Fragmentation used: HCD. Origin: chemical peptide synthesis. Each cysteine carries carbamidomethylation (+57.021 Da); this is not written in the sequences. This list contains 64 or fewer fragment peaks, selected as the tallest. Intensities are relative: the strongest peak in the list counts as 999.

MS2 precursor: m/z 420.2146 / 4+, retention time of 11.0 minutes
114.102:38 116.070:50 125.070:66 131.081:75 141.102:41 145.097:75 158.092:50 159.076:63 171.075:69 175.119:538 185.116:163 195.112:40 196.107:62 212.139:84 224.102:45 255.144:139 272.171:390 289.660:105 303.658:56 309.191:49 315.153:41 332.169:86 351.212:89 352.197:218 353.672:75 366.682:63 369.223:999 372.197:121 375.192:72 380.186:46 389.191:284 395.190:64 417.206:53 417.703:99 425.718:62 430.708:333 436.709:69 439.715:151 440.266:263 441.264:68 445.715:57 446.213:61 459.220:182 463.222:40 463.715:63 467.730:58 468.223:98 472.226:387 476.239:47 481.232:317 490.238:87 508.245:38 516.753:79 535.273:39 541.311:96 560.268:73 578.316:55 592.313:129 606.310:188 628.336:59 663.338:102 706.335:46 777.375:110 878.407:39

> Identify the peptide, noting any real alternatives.
ASGRPHGNTTASTAPPR, probability 99%

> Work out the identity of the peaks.
175.12: y1, 272.17: y2, 369.22: y3, 185.12: y3(2+), 440.27: y4, 541.31: y5, 628.34: y6, 159.08: b2, 372.20: b4, 606.31: b6, 303.66: b6(2+), 663.34: b7, 332.17: b7(2+), 777.38: b8, 389.19: b8(2+), 439.72: b9(2+), 490.24: b10(2+), 158.09: y1-NH3, 255.14: y2-NH3, 351.21: y3-H2O, 352.20: y3-NH3, 380.19: b8-H2O(2+), 430.71: b9-H2O(2+), 481.23: b10-H2O(2+), 516.75: b11-H2O(2+), 560.27: b12-H2O(2+), 131.08: a2, 578.32: a6, 195.11: internal PP

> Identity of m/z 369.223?
That peak, m/z 369.223, is y3: the last 3 residues (PPR), charge 1+.